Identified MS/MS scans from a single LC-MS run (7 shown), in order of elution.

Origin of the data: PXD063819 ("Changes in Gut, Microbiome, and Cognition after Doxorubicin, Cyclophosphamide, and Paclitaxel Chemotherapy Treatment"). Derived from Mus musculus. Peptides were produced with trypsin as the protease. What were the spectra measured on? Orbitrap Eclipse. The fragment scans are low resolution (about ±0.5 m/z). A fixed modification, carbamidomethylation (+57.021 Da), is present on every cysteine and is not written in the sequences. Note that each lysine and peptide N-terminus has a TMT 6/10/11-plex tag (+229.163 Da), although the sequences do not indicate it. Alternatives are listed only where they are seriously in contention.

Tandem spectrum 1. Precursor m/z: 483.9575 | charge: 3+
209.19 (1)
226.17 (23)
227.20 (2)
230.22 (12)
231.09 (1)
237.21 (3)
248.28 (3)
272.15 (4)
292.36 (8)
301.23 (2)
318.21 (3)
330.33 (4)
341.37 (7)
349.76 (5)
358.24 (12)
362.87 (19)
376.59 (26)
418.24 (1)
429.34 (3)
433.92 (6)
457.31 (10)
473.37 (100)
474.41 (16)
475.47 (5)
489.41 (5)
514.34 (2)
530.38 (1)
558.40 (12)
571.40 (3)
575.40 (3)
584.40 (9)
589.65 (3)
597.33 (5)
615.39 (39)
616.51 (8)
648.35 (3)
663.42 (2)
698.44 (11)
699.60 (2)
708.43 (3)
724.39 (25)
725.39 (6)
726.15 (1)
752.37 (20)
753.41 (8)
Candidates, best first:
1) QVTGHPQPK 0.99
Mass error: +0.1 ppm
Matched intensity: 66%
Peaks accounted for: y2 473.37, b4 615.39, b5^2 376.59, b5 752.37, y2 13C 474.41, b1 358.24, b3 558.40, y4 698.44, b2 457.31, y3-NH3 584.40, b4 13C 616.51, b5 13C 753.41, y4^2 349.76, b7^2 489.41, b4-H2O 597.33, a1 330.33, a2 429.34, y2^2 237.21, y4 13C 699.60

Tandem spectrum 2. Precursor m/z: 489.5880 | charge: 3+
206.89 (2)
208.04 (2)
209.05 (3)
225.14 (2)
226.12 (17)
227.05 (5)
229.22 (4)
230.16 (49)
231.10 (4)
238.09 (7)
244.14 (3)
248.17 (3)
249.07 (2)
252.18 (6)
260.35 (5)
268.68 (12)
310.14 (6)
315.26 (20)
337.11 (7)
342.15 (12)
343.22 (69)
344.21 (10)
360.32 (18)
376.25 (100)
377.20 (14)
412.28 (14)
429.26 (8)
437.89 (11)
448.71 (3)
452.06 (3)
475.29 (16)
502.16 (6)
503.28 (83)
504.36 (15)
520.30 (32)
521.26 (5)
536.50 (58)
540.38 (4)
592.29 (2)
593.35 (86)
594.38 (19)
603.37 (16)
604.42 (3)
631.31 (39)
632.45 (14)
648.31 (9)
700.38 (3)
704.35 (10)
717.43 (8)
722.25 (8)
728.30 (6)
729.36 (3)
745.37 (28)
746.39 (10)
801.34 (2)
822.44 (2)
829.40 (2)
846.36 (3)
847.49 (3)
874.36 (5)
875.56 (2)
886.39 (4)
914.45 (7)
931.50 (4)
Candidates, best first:
1) LCQNEGCK 0.99
Mass error: -0.1 ppm
Matched intensity: 63%
Peaks accounted for: y1 376.25, y3 593.35, b2 503.28, b1 343.22, b3 631.31, b4 745.37, a1 315.26, y3 13C 594.38, a3 603.37, a2 475.29, b2 13C 504.36, y1 13C 377.20, b3 13C 632.45, y2^2 268.68, b5^2 437.89, y4-H2O 704.35, b4 13C 746.39, y4 722.25, b6-NH3 914.45, b4-NH3 728.30, b5 874.36, b6 931.50, b4-NH3 13C 729.36, b5 13C 875.56

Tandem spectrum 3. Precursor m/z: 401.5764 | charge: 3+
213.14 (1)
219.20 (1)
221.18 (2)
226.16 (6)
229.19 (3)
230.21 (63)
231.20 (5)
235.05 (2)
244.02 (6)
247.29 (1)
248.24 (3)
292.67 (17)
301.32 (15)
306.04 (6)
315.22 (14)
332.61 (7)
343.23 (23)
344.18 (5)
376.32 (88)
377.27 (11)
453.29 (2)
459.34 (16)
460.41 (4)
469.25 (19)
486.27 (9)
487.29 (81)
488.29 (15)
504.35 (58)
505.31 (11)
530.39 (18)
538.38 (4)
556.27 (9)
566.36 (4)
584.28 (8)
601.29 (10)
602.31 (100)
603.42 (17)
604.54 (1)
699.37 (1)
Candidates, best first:
1) LGSDPQK 0.99
Mass error: +0.1 ppm
Matched intensity: 77%
Peaks accounted for: b4 602.31, y1 376.32, b3 487.29, y2 504.35, b1 343.23, b3-H2O 469.25, b4 13C 603.42, b4-H2O^2 292.67, a3 459.34, b3 13C 488.29, y3^2 301.32, a1 315.22, y2 13C 505.31, y1 13C 377.27, y3 601.29, y2-H2O 486.27, b4-H2O or y3-NH3 584.28, b5 699.37

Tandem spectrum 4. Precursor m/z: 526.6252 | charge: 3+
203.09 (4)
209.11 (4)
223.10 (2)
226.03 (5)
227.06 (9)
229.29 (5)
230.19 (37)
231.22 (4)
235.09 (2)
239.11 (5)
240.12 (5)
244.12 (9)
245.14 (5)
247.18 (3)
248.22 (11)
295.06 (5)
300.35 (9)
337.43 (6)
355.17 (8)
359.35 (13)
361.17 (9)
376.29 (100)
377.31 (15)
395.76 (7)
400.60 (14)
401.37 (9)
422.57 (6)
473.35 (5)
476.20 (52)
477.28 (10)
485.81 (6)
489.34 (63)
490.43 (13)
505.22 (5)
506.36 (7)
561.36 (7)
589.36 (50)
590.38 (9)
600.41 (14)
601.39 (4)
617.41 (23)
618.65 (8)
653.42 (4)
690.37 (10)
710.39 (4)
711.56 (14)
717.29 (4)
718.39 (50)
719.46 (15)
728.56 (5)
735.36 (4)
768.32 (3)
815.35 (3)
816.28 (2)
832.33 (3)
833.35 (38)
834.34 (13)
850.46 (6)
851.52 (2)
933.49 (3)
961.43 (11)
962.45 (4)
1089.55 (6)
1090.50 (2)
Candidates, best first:
1) MDLEDQQIK 0.99
Mass error: +0.1 ppm
Matched intensity: 65%
Peaks accounted for: y1 376.29, y2 489.34, b2 476.20, b3 589.36, b4 718.39, b5 833.35, y3 617.41, b4 13C 719.46, y1 13C 377.31, y3-NH3 or y8-H2O^2 600.41, b5 13C 834.34, y2 13C 490.43, b6 961.43, a4 690.37, b2 13C 477.28, b3 13C 590.38, b1 361.17, a3 561.36, b7 1089.55, b6 13C 962.45, b5-H2O 815.35, b7 13C 1090.50

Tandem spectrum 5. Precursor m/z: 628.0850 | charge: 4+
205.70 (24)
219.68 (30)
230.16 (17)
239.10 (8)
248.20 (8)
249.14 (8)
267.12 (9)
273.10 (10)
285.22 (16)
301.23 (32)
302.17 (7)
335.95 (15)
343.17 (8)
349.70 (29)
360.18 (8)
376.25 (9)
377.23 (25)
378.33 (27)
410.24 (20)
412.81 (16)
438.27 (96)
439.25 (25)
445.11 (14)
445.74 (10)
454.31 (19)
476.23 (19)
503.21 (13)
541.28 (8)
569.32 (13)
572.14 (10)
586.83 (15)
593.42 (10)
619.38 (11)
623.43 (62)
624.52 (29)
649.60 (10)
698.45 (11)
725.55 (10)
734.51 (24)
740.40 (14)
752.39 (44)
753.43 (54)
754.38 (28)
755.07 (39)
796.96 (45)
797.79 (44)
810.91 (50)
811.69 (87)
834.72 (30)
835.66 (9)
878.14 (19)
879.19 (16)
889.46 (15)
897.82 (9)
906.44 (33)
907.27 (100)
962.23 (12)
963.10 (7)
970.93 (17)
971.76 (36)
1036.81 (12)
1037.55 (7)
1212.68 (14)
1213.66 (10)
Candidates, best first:
1) AHMEGSTVVRPLLHEFVSDR 0.99
Mass error: -0.0 ppm
Matched intensity: 50%
Peaks accounted for: b2 438.27, y5 623.43, b13^2 810.91, y6 752.39, y16^2 906.44, b1 301.23, b2^2 219.68, y14^2 834.72, b4^2 349.70, y5 13C 624.52, b5^2 378.33, y3 377.23, b2 13C 439.25, y12^2 734.51, a2 410.24, y4 476.23, y15^2 878.14, y17^2 970.93, b3^2 285.22, y7 889.46, y10 1212.68, b3 569.32, y17-H2O^2 962.23, y18^2 1036.81, y2-NH3 273.10, b10^2 649.60, y10 13C 1213.66, y12-H2O^2 725.55, y3-NH3 360.18, y4^2 239.10

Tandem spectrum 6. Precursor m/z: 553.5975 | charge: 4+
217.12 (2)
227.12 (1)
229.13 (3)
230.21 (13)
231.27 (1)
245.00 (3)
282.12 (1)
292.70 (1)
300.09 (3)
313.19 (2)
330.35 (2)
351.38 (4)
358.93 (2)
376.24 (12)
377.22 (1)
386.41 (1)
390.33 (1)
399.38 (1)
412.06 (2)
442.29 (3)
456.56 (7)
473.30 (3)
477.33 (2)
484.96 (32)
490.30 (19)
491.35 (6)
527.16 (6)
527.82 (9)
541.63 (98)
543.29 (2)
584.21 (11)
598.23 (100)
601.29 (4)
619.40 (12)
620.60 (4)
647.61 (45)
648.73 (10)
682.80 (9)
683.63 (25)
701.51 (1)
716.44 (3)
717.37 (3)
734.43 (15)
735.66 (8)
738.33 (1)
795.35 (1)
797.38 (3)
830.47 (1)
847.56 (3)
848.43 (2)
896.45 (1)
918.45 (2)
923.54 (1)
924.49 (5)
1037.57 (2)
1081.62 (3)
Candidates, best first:
1) KNPLGLIVALDENK 0.99
Mass error: +0.1 ppm
Matched intensity: 74%
Peaks accounted for: b7^2 598.23, b6^2 541.63, b8^2 647.61, b5^2 484.96, y2 490.30, y4 734.43, y1 376.24, y3 619.40, b9^2 682.80, b4^2 456.56, y2 13C 491.35, y3-H2O 601.29, y3 13C 620.60, b2^2 351.38, y4-NH3 717.37, y2-NH3 473.30, y5 847.56, b6 1081.62, y4-H2O 716.44, y1 13C 377.22

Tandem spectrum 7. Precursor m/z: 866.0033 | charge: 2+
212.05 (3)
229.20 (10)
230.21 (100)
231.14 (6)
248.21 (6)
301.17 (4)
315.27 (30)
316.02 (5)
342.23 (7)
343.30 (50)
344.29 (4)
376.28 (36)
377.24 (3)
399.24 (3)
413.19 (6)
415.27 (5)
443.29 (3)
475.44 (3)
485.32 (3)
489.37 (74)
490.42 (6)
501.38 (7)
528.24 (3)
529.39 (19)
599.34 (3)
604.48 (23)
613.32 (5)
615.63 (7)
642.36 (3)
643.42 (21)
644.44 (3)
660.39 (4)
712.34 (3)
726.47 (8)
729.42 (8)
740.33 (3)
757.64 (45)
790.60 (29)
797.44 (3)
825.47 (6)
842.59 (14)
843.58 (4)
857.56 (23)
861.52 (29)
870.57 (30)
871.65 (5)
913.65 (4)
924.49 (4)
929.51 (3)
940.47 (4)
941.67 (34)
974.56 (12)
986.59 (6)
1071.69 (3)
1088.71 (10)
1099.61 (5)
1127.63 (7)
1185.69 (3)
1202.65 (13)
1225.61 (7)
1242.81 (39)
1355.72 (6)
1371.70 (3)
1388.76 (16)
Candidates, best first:
1) LWNNLAWDLK 0.99
Mass error: -0.0 ppm
Matched intensity: 70%
Peaks accounted for: y2 489.37, b1 343.30, b4 757.64, b8 1242.81, y1 376.28, b6 941.67, a1 315.27, b5 870.57, y5 861.52, y4 790.60, y3 604.48, b3 643.42, b2 529.39, y9 1388.76, a5 842.59, y8 1202.65, y6 974.56, y7 1088.71, a4 729.42, b7 1127.63, a2 501.38, b8-NH3 1225.61, b9 1355.72, y2 13C 490.42, b5 13C 871.65, a6 913.65, b6-NH3 924.49, y9-NH3 1371.70, b4-NH3 740.33, y7-NH3 1071.69, y1 13C 377.24, y8-NH3 1185.69, b3 13C 644.44